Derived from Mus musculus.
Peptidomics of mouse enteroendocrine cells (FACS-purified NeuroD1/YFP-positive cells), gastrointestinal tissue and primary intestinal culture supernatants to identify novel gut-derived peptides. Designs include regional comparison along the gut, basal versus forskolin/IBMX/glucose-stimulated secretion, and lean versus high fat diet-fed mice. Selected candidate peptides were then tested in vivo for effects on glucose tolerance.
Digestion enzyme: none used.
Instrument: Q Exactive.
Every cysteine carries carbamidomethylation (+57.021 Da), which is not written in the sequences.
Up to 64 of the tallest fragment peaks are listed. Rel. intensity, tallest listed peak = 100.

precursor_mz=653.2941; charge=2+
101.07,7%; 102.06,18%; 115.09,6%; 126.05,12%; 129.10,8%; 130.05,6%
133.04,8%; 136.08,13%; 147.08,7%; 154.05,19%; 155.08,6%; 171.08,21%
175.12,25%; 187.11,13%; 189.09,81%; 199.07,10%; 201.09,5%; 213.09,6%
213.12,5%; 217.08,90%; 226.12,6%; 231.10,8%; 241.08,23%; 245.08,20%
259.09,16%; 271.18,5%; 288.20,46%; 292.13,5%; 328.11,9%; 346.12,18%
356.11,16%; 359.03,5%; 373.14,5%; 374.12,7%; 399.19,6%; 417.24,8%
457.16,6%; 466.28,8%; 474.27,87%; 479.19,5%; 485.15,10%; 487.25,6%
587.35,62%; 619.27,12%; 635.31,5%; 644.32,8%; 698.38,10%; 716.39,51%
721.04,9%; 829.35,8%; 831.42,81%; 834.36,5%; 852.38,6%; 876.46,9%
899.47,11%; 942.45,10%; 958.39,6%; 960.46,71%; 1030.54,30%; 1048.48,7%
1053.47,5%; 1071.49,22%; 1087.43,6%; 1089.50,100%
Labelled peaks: y1 (175.12), y2 (288.20), y3 (417.24), y4 (474.27), y5 (587.35), y6 (716.39), y7 (831.42), y8 (960.46), y9 (1089.50), b2 (217.08), b3 (346.12), y2-NH3 (271.18), y6-H2O (698.38), y8-H2O (942.45), y9-H2O (1071.49), b2-H2O (199.07), b3-H2O (328.11), b4-H2O (457.16), a2 (189.09), int EE-CO (231.10), int EE-H2O (241.08), int ED (245.08), int EE (259.09), int EED-H2O (356.11), int EED (374.12), imm E (102.06)
Rank 1: SEEEDELGELR, 99%
Mods: none | Chemical formula: C52H84N14O25 | Calculated monoisotopic mass: 1304.5732 Da | Precursor error: +0.3 ppm | Protein: Protein phosphatase 1 regulatory subunit 1B (Ppp1r1b, Q60829) | Location: 97-107 | Species: Mus musculus